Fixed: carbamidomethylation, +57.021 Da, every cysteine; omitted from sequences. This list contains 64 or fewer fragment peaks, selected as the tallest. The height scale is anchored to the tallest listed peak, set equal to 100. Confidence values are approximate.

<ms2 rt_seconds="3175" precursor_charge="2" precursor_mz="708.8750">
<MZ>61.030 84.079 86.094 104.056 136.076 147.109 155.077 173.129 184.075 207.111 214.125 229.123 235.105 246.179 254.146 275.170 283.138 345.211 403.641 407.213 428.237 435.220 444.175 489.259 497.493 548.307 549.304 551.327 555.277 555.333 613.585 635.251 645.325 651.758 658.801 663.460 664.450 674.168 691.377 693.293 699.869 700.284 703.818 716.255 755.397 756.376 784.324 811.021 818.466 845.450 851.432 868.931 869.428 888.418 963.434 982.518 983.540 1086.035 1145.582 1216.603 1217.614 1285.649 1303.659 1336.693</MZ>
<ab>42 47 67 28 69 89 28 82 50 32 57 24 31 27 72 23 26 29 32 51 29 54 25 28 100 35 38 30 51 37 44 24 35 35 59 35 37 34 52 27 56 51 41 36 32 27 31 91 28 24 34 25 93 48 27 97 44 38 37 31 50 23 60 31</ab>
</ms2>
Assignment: LSAYLNSLGTSYK - 0.99
PTMs: none
Formula: C64H101N15O21
Precursor mass error: +4.1 ppm
Bonds covered: 7 of 12
Source protein: GDSL esterase/lipase (L484_001832, W9S455)
Residues: 81-93
Neutral mass: 1415.735 Da
Cleavage: one end was not made by the enzyme
Stretches of unproven order: S7-L8, G9-K13
Assignments:
555.28 y5
755.40 y7
869.43 y8
982.52 y9
1145.58 y10
1216.60 y11
1303.66 y12
435.22 b4
548.31 b5
851.43 y8-18
1285.65 y12-18
254.15 b3-18
645.33 b6-17
845.45 b8-17
173.13 a2
699.87 precursor-18^2+
84.08 imm. K-17
86.09 imm. L/I
136.08 imm. Y

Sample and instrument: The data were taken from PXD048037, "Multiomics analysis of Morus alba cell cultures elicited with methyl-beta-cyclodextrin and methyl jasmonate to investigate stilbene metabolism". Species sampled: Morus alba. Sample details: material: suspension culture cells; extract: total protein, phenol extraction, tryptic digest. Protease for the digest: trypsin. The measurements used 6550 iFunnel Q-TOF LC/MS as the mass spectrometer and CID for fragmentation.